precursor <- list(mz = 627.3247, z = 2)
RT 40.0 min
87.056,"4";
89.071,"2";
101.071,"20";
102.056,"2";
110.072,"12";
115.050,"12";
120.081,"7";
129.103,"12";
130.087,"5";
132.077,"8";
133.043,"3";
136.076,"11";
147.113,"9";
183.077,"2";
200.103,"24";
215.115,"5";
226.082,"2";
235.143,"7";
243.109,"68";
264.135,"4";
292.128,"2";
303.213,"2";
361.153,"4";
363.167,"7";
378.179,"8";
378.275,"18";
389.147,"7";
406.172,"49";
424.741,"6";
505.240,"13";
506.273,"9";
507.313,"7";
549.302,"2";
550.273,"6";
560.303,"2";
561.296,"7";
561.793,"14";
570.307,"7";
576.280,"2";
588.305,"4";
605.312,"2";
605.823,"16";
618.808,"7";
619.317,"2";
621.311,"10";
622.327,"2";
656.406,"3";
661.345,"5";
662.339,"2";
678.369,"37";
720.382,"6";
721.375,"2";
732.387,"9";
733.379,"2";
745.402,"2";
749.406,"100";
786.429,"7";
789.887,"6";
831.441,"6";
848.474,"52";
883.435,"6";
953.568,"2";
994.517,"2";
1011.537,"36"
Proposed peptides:
1. (+43.01)-AQYVAGNGFRK, near certain, 99%
Mods: carbamylation on the N-terminus
Formula: C55H84N18O16
Error: +2.9 ppm
Protein: Anaphase-promoting complex subunit 4 (ANAPC4, Q9UJX5)
Species: Homo sapiens
Stretches of unproven order: G6-F9
Peak identities: 87.056 [a1], 101.071 [immonium Q], 115.050 [b1], 120.081 [immonium F], 129.103 [y1-H2O], 130.087 [y1-NH3], 136.076 [immonium Y], 147.113 [y1], 215.115 [a2], 226.082 [b2-NH3], 243.109 [b2], 264.135 [int. QY-CO], 292.128 [int. QY], 303.213 [y2], 378.179 [a3], 389.147 [b3-NH3], 406.172 [b3], 424.741 [y8 2+], 505.240 [b4], 506.273 [y9 2+], 561.793 [y10-NH3 2+], 570.307 [y10 2+], 576.280 [b5], 618.808 [precursor-NH3 2+], 661.345 [y6-NH3], 678.369 [y6], 732.387 [y7-NH3], 749.406 [y7], 831.441 [y8-NH3], 848.474 [y8], 994.517 [y9-NH3], 1011.537 [y9]

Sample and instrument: organism=Homo sapiens. Recorded for this sample: strain: U2OS; treatment: untreated; time: 0 h; extract: His10-SUMO-2 conjugate purification (denaturing). Enzyme: trypsin. For these spectra the fragmentation method was HCD.